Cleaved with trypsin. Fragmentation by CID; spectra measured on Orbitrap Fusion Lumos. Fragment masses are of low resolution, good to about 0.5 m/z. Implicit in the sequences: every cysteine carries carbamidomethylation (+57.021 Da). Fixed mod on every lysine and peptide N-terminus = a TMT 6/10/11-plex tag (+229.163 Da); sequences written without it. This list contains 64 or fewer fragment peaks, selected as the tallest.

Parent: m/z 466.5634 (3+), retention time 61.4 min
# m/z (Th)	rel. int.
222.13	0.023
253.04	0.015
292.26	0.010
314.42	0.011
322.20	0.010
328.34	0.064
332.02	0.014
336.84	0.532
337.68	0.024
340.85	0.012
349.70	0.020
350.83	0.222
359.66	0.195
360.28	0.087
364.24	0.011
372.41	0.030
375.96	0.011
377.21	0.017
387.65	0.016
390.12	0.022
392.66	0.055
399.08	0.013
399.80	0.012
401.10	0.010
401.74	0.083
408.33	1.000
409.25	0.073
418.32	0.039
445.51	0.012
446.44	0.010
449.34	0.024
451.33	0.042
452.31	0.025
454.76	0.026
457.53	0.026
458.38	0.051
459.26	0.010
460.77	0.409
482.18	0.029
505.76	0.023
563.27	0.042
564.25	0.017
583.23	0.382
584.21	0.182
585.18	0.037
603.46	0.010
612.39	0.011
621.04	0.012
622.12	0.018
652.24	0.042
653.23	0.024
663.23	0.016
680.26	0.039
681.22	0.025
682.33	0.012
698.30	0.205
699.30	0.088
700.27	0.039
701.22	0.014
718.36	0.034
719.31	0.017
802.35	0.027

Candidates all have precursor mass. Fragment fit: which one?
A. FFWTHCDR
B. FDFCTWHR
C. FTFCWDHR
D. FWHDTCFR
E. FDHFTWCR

D.

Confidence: confident, 99%
Peak assignments:
ion	m/z
y3	482.18
y4	583.23
y5	698.30
y6^2	418.32
b2	563.27
b3^2	350.83
b4^2	408.33
y5-H2O	680.26
precursor-H2O^3	460.77
b2+i	564.25
y4+i	584.21
y5+i	699.30